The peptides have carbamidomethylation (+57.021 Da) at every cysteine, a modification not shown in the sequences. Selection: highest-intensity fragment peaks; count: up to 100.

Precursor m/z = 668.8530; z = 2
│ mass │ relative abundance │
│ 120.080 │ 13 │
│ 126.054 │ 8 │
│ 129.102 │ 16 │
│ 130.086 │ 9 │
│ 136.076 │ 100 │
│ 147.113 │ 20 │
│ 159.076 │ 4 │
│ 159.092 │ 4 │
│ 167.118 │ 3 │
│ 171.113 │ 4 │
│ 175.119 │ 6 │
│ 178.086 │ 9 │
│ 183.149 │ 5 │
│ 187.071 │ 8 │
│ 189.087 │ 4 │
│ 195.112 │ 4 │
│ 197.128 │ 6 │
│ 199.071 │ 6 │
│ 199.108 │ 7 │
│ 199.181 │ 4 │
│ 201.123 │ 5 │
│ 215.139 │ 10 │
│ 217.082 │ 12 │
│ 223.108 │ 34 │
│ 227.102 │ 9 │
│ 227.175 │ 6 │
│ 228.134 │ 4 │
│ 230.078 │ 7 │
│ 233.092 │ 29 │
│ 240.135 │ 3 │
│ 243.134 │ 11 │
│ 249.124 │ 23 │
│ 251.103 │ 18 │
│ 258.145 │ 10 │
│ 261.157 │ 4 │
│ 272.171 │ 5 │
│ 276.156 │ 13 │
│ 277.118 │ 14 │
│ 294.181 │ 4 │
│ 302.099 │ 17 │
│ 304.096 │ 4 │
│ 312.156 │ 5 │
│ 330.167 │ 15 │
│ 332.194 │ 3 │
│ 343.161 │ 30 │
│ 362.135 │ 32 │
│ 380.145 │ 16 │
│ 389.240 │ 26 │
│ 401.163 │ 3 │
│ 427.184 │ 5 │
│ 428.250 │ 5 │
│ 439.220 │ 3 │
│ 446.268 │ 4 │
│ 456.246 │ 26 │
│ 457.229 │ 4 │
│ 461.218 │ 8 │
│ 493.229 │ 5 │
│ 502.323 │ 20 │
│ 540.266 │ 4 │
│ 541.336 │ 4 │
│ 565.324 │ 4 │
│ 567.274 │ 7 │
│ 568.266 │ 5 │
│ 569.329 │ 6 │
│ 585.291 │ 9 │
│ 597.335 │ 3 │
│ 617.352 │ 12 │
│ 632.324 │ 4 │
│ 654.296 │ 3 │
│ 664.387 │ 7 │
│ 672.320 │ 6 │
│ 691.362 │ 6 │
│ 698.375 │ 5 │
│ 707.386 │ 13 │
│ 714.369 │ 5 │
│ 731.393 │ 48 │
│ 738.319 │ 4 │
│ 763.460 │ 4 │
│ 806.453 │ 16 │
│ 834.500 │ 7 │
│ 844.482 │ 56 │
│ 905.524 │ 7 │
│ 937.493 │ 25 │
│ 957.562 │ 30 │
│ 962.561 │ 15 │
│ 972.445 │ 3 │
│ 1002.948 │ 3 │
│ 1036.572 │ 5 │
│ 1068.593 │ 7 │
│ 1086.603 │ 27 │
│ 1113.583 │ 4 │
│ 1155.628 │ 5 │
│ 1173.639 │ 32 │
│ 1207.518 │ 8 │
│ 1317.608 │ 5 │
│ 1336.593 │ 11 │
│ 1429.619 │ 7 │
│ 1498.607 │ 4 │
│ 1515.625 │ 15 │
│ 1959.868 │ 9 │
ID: YSELLNDILEK, probability 0.99
Mods: none
Elemental formula: C60H97N13O21
Calculated mass: 1335.6922 Da
Backbone bonds with an ion: 10 of 10
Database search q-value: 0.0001
Protein match: DUF4776 domain-containing protein (g.28630, A0A1B6FYN2)
Measured neutral mass: 1335.691 Da
Order not shown by the fragments: none
Peak identities: y1-H2O = 129.102, y1-NH3 = 130.086, Imm-Y = 136.076, y1 = 147.113, internal SE-CO = 189.087, internal SE-H2O = 199.071, internal LL-CO = 199.181, internal EL-CO = 215.139, internal SE = 217.082, a2 = 223.108, internal LL = 227.175, internal LN = 228.134, internal ND = 230.078, b2-H2O = 233.092, internal EL = 243.134, b2 = 251.103, y2-H2O = 258.145, y2 = 276.156, internal SEL-H2O = 312.156, internal SEL = 330.167, internal LND = 343.161, b3-H2O = 362.135, b3 = 380.145, y3 = 389.240, internal LLND = 456.246, b4 = 493.229, y4 = 502.323, y5 = 617.352, y6-NH3 = 714.369, y6 = 731.393, y7 = 844.482, y8 = 957.562, y9-H2O = 1068.593, y9 = 1086.603, y10-H2O = 1155.628, y10 = 1173.639
Further peaks fit a co-eluting peptide: DADVMVNFASLR, 2+, precursor 669.33. Ions: y1 = 175.119, b2 = 187.071, b3 = 302.099, y6 = 707.386, y7 = 806.453, y8 = 937.493

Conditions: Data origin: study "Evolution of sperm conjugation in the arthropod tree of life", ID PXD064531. Digestion was done with trypsin. The instrument used was Orbitrap Fusion Lumos.